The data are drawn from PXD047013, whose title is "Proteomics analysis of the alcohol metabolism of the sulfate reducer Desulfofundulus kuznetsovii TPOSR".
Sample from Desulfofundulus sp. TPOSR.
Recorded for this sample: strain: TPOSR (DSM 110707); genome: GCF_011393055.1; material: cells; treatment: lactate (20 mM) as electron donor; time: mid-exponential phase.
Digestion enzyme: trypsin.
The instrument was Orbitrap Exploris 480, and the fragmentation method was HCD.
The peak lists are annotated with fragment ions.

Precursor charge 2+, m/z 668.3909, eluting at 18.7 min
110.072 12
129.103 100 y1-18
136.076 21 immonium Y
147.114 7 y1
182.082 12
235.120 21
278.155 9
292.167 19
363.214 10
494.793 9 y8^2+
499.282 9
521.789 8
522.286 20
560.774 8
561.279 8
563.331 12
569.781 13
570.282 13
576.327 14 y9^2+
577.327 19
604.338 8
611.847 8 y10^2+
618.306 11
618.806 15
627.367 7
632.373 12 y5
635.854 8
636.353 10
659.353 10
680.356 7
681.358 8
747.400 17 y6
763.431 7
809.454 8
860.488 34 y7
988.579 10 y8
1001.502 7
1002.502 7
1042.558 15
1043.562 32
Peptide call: LAYKLDSIERK (99%)
Modified residues: none
Molecular formula: C60H102N16O18
Calculated mass: 1334.7558 Da
Precursor mass error: +8.6 ppm
Explained intensity: 39%
From protein: UPF0182 protein SAMN02745219_00897 (SAMN02745219_00897, A0A1M6DFG6)
Residues: 330-340